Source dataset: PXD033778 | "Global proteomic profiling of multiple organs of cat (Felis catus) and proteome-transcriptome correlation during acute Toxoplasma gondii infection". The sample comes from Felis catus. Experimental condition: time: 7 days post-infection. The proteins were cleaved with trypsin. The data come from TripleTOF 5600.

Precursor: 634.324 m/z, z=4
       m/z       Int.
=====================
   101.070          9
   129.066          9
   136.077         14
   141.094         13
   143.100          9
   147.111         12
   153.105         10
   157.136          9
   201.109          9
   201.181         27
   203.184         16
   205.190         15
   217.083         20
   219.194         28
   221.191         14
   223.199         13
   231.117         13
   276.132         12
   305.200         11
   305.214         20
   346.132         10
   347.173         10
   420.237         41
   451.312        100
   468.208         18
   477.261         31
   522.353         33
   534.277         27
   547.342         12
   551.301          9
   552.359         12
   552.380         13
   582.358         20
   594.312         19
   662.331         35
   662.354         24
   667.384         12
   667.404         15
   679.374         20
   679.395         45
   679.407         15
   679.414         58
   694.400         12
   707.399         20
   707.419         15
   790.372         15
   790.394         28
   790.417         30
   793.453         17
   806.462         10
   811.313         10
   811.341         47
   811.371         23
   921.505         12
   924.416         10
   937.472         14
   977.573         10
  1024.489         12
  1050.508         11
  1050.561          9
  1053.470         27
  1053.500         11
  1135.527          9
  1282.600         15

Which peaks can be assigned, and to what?
451.312 = y1; 679.414 = y3; 420.237 = b1; 662.331 = b4; 477.261 = b2; 790.417 = y11-H2O++; 790.394 = b5; 534.277 = b3; 582.358 = y2; 305.214 = whole tag; 793.453 = y4; 1282.600 = b9; 937.472 = b6; 1024.489 = b7; 977.573 = y6; 347.173 = int FQA; 1135.527 = b8-H2O; 101.070 = Imm-Q

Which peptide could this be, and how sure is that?
(itraq8)-DGGQQFSEEFQALNPMK(itraq8)
Probability correct: 0.99
Alternative assignments: n/a

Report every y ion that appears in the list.
y1, y2, y3, y4 and y6.

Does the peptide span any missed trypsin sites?
None.

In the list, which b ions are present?
b1, b2, b3, b4, b5, b6, b7 and b9.